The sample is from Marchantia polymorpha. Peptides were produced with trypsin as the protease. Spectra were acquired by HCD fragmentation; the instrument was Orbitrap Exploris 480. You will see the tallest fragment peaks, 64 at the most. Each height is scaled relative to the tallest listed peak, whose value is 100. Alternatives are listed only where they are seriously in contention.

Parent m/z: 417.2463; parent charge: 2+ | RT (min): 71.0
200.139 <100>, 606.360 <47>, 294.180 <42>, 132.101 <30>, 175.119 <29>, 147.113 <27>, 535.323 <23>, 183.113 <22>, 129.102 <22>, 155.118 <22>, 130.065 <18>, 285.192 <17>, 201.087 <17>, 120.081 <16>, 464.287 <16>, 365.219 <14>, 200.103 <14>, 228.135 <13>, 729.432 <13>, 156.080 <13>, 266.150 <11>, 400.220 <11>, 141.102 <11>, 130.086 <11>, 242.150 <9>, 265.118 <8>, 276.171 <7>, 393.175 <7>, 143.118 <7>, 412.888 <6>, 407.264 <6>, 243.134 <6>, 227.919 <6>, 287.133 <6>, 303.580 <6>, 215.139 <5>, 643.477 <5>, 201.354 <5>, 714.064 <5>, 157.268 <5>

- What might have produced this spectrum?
  NLAAGLFK (confidence 0.99)

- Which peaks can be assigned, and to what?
  y1 147.11, y2 294.18, y3 407.26, y4 464.29, y5 535.32, y6 606.36, b2 228.14, y1-H2O 129.10, y1-NH3 130.09, y2-H2O 276.17, a2 200.14, AAG internal 200.10, AGL internal 242.15, imm F 120.08

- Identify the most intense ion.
  At m/z 200.139 the ion is a2, which denotes the first 2 residues (NL), charge 1+, minus CO.

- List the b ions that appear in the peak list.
  b2.

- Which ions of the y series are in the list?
  y1, y2, y3, y4, y5 and y6.